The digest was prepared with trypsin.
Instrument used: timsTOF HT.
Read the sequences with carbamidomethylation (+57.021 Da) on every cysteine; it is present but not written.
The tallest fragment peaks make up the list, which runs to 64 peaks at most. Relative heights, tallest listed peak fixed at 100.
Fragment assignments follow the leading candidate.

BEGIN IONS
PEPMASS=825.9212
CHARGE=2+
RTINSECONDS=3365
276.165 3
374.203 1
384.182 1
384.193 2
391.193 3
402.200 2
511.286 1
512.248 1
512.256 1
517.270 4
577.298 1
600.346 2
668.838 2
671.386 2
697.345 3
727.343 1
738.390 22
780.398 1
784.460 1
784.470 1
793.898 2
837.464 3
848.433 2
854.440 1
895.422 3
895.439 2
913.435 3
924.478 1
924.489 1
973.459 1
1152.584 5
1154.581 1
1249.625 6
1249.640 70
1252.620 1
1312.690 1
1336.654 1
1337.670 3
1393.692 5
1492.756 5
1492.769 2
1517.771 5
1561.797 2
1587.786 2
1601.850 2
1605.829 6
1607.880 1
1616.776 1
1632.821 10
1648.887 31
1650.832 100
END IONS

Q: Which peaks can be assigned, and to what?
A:
276.165 y2 +TR
391.193 y3 +D
738.390 y6 +PHL
837.464 y7 +V
924.489 y8 +S
1152.584 y10 +PM
1249.640 y11 +P
1336.654 y12 +S
668.838 y12++
1393.692 y13 +G
697.345 y13++
1492.756 y14 +V
402.200 b5
727.343 b8 +PPM
913.435 b10 +SV
1561.797 y15-H2O
384.193 b5-H2O
895.439 b10-H2O
374.203 a5
1650.832 p
512.256 internal-PPMSV

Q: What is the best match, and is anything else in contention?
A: ASVGSPPMSVPHLDTR (prob. 99%)

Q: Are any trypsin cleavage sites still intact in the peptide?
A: The peptide contains none.

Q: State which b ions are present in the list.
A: b5, b8 and b10.

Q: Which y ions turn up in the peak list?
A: y2, y3, y6, y7, y8, y10, y11, y12, y13 and y14.